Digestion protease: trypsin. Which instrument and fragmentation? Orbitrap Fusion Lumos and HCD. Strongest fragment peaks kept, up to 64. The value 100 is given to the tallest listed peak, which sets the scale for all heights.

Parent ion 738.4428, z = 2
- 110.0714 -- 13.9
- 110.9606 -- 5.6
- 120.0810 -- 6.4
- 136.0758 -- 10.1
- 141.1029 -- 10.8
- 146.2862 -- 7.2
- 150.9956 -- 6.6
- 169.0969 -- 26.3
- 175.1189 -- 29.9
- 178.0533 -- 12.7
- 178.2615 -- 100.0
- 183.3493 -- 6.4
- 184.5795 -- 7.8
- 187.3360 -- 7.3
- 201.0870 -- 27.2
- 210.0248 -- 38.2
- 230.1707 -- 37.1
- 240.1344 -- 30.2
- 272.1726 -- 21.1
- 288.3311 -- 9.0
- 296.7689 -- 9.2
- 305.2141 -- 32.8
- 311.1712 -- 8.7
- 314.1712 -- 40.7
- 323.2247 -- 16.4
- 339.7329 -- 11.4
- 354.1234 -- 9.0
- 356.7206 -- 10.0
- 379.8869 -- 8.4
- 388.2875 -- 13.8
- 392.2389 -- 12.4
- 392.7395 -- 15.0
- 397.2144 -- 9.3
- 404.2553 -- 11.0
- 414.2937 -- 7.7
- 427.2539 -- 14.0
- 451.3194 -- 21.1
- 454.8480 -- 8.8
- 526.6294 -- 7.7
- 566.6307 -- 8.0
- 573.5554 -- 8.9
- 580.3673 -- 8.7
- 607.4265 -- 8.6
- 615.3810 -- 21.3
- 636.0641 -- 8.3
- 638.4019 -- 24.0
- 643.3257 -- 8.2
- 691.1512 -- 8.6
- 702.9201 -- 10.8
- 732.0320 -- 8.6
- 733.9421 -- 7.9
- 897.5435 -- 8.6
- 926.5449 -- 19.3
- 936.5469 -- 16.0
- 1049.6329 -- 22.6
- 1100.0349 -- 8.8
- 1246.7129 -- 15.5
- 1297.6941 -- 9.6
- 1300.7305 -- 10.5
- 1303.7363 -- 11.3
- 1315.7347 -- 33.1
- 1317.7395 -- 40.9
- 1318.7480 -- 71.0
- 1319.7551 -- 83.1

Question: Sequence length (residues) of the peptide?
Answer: Its length is 10 residues.

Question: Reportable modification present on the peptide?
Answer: Yes, the peptide has a TMTpro tag on K9.

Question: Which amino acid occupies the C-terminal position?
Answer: R, arginine.

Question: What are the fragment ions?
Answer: {"175.12": "y1", "607.43": "y2", "936.55": "y5", "1049.63": "y6", "638.40": "y8^2", "702.92": "y9^2", "201.09": "b2", "314.17": "b3", "427.25": "b4", "305.21": "whole tag"}

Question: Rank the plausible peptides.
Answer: AELLLEEAK[+304.2071]R (confidence 0.99)

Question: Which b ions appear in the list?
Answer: b2, b3 and b4.